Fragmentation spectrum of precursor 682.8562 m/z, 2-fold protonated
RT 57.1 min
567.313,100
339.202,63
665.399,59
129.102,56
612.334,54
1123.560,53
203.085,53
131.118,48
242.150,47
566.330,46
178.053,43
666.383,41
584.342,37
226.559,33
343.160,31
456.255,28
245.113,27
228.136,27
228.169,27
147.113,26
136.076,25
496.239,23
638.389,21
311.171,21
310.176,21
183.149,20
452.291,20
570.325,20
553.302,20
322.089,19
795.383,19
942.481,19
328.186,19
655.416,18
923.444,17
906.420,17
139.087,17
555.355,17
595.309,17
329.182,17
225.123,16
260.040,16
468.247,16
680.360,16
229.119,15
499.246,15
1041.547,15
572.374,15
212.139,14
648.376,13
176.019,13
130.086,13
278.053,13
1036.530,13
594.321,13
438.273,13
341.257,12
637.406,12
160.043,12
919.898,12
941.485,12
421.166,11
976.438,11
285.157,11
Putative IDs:
- LQSLQDYEQLK (0.99)
Formula: C60H97N15O21; Calculated monoisotopic mass: 1363.6983 Da; Backbone bonds with an ion: 6 of 10; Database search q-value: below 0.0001; Source protein: Rad50/SbcC-type AAA domain-containing protein (Ferpe_0566, H9UB07); Order taken from the database: L1-Q2, Y7-L10
Assignments:
129.102,y1-H2O
130.086,y1-NH3
136.076,imm(Y)
147.113,y1
225.123,b2-NH3
242.150,b2
311.171,b3-H2O
329.182,b3
553.302,b5-NH3
570.325,b5
680.360,y5
795.383,y6
906.420,y7-NH3
923.444,y7
1036.530,y8
1123.560,y9

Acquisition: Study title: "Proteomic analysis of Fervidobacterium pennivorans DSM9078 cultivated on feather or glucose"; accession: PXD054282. The sample comes from Fervidobacterium pennivorans DSM 9078. Sample conditions: strain: DSM 9078; genome: CP003260. The digesting enzyme was trypsin. These spectra were measured on Orbitrap Exploris 480.